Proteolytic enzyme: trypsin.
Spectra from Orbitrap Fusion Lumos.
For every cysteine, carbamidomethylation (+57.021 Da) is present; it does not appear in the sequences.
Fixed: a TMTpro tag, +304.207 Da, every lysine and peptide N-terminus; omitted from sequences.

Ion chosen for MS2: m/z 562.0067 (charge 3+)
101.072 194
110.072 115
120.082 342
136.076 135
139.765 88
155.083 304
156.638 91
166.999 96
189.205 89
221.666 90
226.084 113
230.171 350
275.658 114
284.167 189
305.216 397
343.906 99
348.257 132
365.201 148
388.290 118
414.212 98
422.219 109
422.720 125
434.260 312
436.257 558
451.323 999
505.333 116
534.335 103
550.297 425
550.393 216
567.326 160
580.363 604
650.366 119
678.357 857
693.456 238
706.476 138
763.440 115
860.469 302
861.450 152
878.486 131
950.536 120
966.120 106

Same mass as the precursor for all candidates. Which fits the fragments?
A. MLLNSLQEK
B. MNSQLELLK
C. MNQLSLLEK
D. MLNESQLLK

C

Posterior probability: 0.99
Assignments: 451.323 (y1), 678.357 (b3), 580.363 (y2), 436.257 (b1), 550.297 (b2), 305.216 (whole tag), 860.469 (b5-18), 693.456 (y3), 101.072 (imm. Q), 861.450 (b5-17), 878.486 (b5), 650.366 (a3)